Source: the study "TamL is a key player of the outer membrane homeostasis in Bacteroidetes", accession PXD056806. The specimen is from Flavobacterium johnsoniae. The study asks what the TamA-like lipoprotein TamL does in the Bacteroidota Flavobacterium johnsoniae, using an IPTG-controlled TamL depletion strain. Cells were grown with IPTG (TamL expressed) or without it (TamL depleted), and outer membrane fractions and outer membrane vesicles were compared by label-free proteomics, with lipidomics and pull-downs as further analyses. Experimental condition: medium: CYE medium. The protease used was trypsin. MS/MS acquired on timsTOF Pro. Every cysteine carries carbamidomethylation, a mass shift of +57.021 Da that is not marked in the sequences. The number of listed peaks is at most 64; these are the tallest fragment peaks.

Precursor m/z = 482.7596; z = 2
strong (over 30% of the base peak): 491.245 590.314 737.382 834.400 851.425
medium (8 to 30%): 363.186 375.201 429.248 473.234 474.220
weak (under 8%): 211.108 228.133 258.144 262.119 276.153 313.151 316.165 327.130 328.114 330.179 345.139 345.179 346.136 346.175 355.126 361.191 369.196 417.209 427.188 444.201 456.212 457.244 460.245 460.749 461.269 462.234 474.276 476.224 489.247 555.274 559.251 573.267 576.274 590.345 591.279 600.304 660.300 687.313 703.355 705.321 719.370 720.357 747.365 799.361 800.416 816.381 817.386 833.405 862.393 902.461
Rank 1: INFVQSEK 99%
Monoisotopic mass: 963.5025 Da
Mass error: +2.2 ppm
Intensity explained: 84%
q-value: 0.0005
Protein: Susd and RagB outer membrane lipoprotein (SAMN05444388_10227, A0A1M5IBB6)
Protein's organism: Flavobacterium johnsoniae
Measured neutral mass: 963.505 Da
Order not fixed by the main ion series: E7-K8
Peak annotations: {"b2-17": 211.108, "b2": 228.133, "y2-18": 258.144, "internal NF": 262.119, "y2": 276.153, "internal QSE-18": 327.130, "internal QSE": 345.139, "y3-18": 345.179, "y3": 363.186, "y6^2+": 369.196, "b3": 375.201, "y7-18^2+": 417.209, "b4-17": 457.244, "internal FVQS": 462.234, "y4-18": 473.234, "y4-17": 474.220, "internal NFVQ": 489.247, "y4": 491.245, "y5": 590.314, "y6-18": 719.370, "y6-17": 720.357, "y6": 737.382, "y7-18": 833.405, "y7-17": 834.400, "y7": 851.425}